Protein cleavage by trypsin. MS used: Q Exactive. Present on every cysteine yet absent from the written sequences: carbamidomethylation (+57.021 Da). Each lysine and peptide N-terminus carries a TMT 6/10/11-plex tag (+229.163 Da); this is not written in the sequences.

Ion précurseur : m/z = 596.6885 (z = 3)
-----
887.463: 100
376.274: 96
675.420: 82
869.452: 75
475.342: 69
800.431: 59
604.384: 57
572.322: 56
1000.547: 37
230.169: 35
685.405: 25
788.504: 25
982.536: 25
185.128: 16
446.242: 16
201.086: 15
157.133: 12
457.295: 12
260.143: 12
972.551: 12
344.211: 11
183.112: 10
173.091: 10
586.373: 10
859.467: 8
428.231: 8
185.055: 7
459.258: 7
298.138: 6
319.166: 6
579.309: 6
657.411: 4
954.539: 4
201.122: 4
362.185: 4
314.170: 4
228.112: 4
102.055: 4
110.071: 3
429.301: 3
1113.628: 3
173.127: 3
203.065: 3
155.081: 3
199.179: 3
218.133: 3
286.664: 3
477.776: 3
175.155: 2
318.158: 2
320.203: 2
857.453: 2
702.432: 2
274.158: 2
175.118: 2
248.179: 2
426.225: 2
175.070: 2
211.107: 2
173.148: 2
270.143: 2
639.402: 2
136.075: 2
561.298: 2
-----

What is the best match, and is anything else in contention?
NLDLDSIIAEVK (prob. 99%)

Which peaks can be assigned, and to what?
b6: 887.463
y1: 376.274
y4: 675.420
b6-H2O: 869.452
y2: 475.342
b5: 800.431
y3: 604.384
b3: 572.322
b7: 1000.547
whole tag: 230.169
b4: 685.405
y5: 788.504
b7-H2O: 982.536
internal-IA: 185.128
internal-AE: 201.086
internal-IA-CO: 157.133
b2: 457.295
a7: 972.551
b1: 344.211
internal-SI-H2O: 183.112
internal-AE-CO: 173.091
y3-H2O: 586.373
a6: 859.467
internal-DS-H2O: 185.055
y4-H2O: 657.411
internal-SI: 201.122
internal-IAE: 314.170
E immonium: 102.055
a2: 429.301
b8: 1113.628
internal-SI-CO: 173.127
internal-DS: 203.065
internal-DS-CO: 175.070

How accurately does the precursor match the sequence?
The computed m/z is 596.6888; the error is therefore -0.5 ppm.